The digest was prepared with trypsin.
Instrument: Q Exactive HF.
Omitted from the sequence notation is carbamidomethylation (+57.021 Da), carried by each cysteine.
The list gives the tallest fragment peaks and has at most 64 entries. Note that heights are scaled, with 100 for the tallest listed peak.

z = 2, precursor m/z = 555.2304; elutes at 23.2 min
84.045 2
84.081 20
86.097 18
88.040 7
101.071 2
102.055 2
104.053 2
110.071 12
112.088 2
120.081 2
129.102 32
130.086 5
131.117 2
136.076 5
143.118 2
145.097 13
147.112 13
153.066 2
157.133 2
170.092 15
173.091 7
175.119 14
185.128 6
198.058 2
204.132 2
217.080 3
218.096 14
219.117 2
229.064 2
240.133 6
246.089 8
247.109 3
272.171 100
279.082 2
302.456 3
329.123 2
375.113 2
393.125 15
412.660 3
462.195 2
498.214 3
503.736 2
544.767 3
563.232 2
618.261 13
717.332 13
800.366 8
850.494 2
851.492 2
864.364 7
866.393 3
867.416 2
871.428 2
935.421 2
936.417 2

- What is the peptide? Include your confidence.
  1. NMM(ox)VACDPR (prob. 0.99)

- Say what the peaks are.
  88.040 is imm. D, 104.053 is imm. M, 112.088 is imm. R-NH3, 175.119 is y1+, 218.096 is a2+, 219.117 is int(M(ox)V-CO), 229.064 is b2-NH3+, 246.089 is b2+, 247.109 is int(M(ox)V), 272.171 is y2+, 279.082 is int(MM(ox)), 375.113 is b3-H2O+, 393.125 is b3+, 498.214 is y8++, 563.232 is b5+, 618.261 is y5+, 717.332 is y6+, 800.366 is y7-CH4SO+, 864.364 is y7+